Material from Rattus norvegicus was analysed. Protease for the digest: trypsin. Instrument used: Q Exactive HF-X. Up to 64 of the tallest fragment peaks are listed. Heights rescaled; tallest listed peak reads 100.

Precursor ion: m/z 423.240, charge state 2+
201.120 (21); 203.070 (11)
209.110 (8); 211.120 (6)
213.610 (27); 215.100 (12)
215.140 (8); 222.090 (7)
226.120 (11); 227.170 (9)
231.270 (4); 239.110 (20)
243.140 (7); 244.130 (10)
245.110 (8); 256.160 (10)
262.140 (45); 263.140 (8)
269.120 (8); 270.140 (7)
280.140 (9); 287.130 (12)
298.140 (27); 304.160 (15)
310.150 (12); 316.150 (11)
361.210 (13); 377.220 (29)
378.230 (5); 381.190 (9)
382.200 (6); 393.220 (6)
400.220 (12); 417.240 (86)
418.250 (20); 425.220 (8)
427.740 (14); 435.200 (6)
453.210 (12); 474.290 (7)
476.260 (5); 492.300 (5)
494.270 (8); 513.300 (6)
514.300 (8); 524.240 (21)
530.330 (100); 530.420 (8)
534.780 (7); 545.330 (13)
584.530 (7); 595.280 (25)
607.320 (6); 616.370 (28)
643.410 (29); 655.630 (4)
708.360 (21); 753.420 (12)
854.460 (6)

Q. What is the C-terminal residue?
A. Arginine, i.e. R.

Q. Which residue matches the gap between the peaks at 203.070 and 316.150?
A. The observed gap, 113.080, agrees with the residue mass of leucine or isoleucine (L/I), 113.084.

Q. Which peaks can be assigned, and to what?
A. 203.070 -> b2, 287.130 -> y2-NH3, 298.140 -> b3-H2O, 304.160 -> y2, 316.150 -> b3, 400.220 -> y3-NH3, 417.240 -> y3, 513.300 -> y4-NH3, 530.330 -> y4, 643.410 -> y5

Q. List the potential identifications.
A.
1) DSLILER [0.90]

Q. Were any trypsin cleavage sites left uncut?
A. Zero.

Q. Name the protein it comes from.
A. Bile acid-CoA:amino acid N-acyltransferase (Baat, Q63276), residues 124 to 130.

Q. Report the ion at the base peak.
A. What appears at m/z 530.330 is y4, namely the last 4 residues (ILER), charge 1+.